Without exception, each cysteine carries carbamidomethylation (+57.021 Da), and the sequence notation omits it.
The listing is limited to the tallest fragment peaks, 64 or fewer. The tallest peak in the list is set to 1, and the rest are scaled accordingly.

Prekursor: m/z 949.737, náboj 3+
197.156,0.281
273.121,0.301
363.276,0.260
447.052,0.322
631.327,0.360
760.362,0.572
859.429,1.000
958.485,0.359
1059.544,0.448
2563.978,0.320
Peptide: SGQMPTSDDTDDDEFFTVVEDNVAGR
Probability correct: 60%
What each peak is:
859.429	y8+
760.362	y7+
1059.544	y10+
631.327	y6+
273.121	b3+

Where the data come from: The study covers Ramazzottius varieornatus and Hypsibius exemplaris. The sample: material: storage cells; treatment: starved 48 h. Digestion of the proteins employed trypsin. The mass spectrometer used was Orbitrap Exploris 480, with HCD as the fragmentation method.